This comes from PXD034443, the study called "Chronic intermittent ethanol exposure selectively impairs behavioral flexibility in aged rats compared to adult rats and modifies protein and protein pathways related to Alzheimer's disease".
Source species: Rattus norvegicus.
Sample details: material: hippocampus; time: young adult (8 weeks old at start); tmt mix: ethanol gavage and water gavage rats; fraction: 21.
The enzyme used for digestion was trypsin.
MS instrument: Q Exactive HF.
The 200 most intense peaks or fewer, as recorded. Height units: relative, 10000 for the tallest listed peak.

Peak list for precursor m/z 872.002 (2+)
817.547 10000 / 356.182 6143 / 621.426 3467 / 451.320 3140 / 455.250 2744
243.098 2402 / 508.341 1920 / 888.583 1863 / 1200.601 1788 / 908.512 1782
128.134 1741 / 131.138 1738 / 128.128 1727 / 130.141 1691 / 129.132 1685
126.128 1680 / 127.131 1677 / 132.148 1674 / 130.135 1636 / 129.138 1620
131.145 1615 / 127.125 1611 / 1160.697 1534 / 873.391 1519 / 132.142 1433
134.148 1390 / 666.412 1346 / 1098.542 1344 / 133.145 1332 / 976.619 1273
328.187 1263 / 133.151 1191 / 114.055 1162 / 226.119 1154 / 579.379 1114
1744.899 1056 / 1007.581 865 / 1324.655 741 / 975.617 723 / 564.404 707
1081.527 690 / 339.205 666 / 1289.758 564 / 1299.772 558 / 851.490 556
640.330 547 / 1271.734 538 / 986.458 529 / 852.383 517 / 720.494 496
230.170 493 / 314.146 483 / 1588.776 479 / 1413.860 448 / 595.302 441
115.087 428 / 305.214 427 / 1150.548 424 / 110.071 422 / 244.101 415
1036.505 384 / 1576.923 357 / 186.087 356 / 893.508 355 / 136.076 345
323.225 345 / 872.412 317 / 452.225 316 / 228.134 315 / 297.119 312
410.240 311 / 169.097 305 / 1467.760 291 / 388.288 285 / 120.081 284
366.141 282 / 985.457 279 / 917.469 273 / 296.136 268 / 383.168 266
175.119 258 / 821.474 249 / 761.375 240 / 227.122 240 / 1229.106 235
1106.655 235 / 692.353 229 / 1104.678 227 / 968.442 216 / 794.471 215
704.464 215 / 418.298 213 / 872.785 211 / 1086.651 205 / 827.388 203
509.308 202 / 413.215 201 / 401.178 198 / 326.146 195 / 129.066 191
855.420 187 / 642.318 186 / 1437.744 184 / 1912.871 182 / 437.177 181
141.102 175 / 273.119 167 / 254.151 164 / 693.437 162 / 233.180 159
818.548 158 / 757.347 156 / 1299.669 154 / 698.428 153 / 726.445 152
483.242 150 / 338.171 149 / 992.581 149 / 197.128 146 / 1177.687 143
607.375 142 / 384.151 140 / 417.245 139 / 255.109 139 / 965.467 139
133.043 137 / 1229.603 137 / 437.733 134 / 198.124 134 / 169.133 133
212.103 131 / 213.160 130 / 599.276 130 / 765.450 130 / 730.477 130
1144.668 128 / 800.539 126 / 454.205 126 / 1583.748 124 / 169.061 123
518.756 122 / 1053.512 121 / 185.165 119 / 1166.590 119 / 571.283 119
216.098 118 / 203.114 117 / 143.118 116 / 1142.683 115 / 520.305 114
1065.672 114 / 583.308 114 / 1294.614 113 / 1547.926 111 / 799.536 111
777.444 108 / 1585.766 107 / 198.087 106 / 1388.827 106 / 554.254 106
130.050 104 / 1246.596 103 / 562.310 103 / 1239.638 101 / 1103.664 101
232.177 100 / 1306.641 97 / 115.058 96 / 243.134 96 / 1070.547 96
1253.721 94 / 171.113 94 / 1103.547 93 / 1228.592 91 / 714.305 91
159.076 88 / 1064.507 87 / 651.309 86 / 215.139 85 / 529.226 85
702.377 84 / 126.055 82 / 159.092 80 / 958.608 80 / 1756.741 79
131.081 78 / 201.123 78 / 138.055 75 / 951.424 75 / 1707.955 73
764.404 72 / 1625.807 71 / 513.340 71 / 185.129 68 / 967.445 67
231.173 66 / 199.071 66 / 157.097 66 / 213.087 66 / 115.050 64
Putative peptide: (ac)-AELVQGQSAPVGLK(tmtpro)
Posterior probability: 0.99
Other possibilities: n/a
Modifications: acetylation on the N-terminus and a TMTpro tag on K14
Intensity explained: 63%
Bonds covered: 13 of 13
Protein: Far upstream element binding protein 3 (Fubp3, G3V829)
Position in protein: 2-15
Organism: Rattus norvegicus
Measured neutral mass: 1741.989 Da
Labelled peaks: 114.055 (b_1+) | 115.058 (b_1+ iso1) | 126.128 (tag reporter) | 127.125 (tag reporter) | 127.131 (tag reporter) | 128.128 (tag reporter) | 128.134 (tag reporter) | 129.132 (tag reporter) | 129.138 (tag reporter) | 130.135 (tag reporter) | 130.141 (tag reporter) | 131.081 (SA-CO internal) | 131.138 (tag reporter) | 131.145 (tag reporter) | 132.142 (tag reporter) | 132.148 (tag reporter) | 133.145 (tag reporter) | 133.151 (tag reporter) | 134.148 (tag reporter) | 141.102 (AP-CO internal) | 143.118 (GL-CO internal) | 157.097 (VG internal) | 159.076 (SA internal) | 169.097 (AP internal) | 169.133 (PV-CO internal) | 171.113 (GL internal) | 185.165 (LV-CO internal) | 186.087 (QG internal) | 197.128 (PV internal) | 198.087 (QS-H2O internal) | 213.160 (LV internal) | 215.139 (EL-CO internal) | 216.098 (QS internal) | 228.134 (VQ internal) | 243.098 (b_2+) | 243.134 (EL internal) | 244.101 (b_2+ iso1) | 254.151 (PVG internal) | 255.109 (GQS-H2O internal) | 273.119 (GQS internal) | 305.214 (intact tag) | 314.146 (QGQ internal) | 328.187 (a_3+) | 338.171 (b_3-H2O+) | 356.182 (b_3+) | 401.178 (QGQS internal) | 413.215 (VQGQ internal) | 451.320 (y_1+) | 455.250 (b_4+) | 564.404 (y_2+) | 583.308 (b_5+) | 621.426 (y_3+) | 640.330 (b_6+) | 720.494 (y_4+) | 817.547 (y_5+) | 818.548 (y_5+ iso1) | 855.420 (b_8+) | 888.583 (y_6+) | 975.617 (y_7+) | 1086.651 (y_8-NH3+) | 1103.664 (y_8+) | 1142.683 (y_9-H2O+) | 1160.697 (y_9+) | 1271.734 (y_10-NH3+)